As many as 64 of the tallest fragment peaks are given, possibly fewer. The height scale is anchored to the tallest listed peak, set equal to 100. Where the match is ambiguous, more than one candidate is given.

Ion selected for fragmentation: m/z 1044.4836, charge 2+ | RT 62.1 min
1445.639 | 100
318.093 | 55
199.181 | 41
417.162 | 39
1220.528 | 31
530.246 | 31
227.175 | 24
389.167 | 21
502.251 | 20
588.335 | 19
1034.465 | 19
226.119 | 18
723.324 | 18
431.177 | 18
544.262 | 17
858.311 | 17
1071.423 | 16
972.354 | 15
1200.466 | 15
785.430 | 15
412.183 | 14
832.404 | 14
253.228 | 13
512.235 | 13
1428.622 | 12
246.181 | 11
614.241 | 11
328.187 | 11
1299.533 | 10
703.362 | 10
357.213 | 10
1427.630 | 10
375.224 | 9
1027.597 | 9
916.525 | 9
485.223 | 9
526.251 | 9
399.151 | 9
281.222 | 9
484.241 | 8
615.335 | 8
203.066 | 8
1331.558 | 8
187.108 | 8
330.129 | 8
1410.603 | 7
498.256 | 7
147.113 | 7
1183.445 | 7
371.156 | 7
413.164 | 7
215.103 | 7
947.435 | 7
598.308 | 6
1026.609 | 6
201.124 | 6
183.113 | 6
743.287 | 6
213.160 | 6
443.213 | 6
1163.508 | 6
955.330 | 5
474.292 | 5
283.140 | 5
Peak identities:
147.113  y1 +K
246.181  y2 +V
375.224  y3 +E
474.292  y4 +V
588.335  y5 +N
703.362  y6 +D
832.404  y7 +E
947.435  y8 +D
1034.465  y9 +S
1163.508  y10 +E
1220.528  y11 +G
1445.639  y13 +PQ
723.324  y13++
227.175  b2 +LI
544.262  b5 +SDD
357.213  y3-H2O
1331.558  y12-NH3
1427.630  y13-H2O
1428.622  y13-NH3
526.251  b5-H2O
199.181  a2
183.113  int IS-H2O
187.108  int DV-CO
201.124  int IS
203.066  int SD
215.103  int DV
226.119  int PQ
283.140  int PQG
318.093  int SDD
328.187  int VEV
330.129  int DDV
412.183  int PQGE
417.162  int SDDV
431.177  int ISDD
614.241  int PQGESD
Peptide candidates:
1. LISDDVPQGESDEDNVEVK (prob. 99%)
Modifications: none; Monoisotopic mass: 2086.9542 Da; Error: -0.8 ppm; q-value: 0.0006; From protein: Serine--tRNA ligase (serS, P61083); Organism: Staphylococcus aureus; Observed mass: 2086.953 Da; Cleavage: one end was not made by the enzyme; Residues whose order the peaks leave open: S3-D5, P7-Q8

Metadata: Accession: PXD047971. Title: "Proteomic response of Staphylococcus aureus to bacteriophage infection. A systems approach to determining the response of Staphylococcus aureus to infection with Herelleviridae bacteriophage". Taxon: Staphylococcus aureus. Conditions of this sample: strain: SA191REV (sequence type 239); material: cells; medium: LB. Proteolytic enzyme: trypsin. These spectra were measured on Q Exactive HF.